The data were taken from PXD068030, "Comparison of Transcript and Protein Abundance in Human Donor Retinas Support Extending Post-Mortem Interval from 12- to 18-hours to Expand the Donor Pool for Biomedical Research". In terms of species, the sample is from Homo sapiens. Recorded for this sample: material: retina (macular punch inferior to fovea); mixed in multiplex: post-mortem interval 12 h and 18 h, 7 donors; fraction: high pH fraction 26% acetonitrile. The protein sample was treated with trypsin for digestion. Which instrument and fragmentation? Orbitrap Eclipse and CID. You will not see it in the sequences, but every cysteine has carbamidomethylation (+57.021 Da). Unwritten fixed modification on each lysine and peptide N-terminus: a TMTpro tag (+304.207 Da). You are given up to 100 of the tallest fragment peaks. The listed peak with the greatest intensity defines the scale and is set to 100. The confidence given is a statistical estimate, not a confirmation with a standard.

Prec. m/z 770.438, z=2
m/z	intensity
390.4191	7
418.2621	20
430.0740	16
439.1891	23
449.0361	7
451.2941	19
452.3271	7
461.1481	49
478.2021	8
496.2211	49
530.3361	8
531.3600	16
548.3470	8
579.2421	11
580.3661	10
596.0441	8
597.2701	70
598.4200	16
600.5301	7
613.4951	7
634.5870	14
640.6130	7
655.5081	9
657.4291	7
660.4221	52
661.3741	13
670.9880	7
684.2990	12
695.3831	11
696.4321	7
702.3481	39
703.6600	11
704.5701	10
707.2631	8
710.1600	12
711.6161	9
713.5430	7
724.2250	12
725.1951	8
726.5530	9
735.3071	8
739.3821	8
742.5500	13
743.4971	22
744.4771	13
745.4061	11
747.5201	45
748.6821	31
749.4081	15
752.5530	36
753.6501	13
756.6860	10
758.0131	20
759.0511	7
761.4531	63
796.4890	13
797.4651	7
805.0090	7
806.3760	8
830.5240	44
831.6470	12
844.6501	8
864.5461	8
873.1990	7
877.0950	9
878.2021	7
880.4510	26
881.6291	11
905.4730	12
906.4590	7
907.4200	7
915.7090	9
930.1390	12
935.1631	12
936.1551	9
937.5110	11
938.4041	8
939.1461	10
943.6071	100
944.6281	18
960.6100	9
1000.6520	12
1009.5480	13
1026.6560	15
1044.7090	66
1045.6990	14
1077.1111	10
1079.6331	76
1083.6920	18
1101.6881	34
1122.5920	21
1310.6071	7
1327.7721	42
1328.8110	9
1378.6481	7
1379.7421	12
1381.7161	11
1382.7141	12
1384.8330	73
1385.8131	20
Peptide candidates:
- LLELGITGPEGH, 99%
Elemental formula: C63[13C]7H115N15[15N]2O21
Calculated mass: 1538.8629 Da
Share of listed intensity explained: 36%
Bonds covered: 8 of 11
Protein match: Dihydropyrimidinase-related protein 4 (DPYSL4, O14531)
Location: 212-223
Protein's organism: Homo sapiens
Termini: one end was not made by the enzyme
Order not shown by the fragments: L2-E3, L4-G5, P9-E10
Peaks accounted for: y4 = 439.1891 | y5 = 496.2211 | y6 = 597.2701 | y9 = 880.4510 | y11 = 1122.5920 | b3 = 660.4221 | b5 = 830.5240 | b6 = 943.6071 | b8 = 1101.6881 | b10 = 1327.7721 | b11 = 1384.8330 | y5-H2O = 478.2021 | y6-H2O = 579.2421 | b7-H2O = 1026.6560 | b8-H2O = 1083.6920 | precursor-H2O^2 = 761.4531